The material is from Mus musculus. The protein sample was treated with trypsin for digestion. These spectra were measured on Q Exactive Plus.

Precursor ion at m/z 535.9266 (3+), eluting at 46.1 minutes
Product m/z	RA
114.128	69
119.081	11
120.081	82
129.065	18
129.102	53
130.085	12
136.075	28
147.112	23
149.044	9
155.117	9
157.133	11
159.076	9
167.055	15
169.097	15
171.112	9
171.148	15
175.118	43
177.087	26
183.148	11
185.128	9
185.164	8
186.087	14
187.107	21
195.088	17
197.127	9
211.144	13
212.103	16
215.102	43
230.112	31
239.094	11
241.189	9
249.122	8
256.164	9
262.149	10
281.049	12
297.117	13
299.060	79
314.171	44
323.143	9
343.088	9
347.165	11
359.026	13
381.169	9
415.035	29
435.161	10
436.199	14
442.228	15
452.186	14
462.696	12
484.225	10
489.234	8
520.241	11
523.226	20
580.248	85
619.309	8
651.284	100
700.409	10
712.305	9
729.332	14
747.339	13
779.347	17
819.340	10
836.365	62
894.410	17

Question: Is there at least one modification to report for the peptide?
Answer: Modified: yes (propionamide on C14).

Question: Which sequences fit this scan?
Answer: VDVVGATQGQAGSC[Propionamide]SR
Conf.: strong
Other contenders: none in contention

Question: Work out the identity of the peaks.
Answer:
y(1): 175.12
a(2): 187.11
GAT-H2O internal: 212.10
b(2): 215.10
GAT internal: 230.11
VVG internal: 256.16
y(2): 262.15
b(3): 314.17
y(7)-H2O 2+: 381.17
y(3): 436.20
y(4): 523.23
y(5): 580.25
y(6): 651.28
y(7): 779.35
y(8)-NH3: 819.34
y(8): 836.37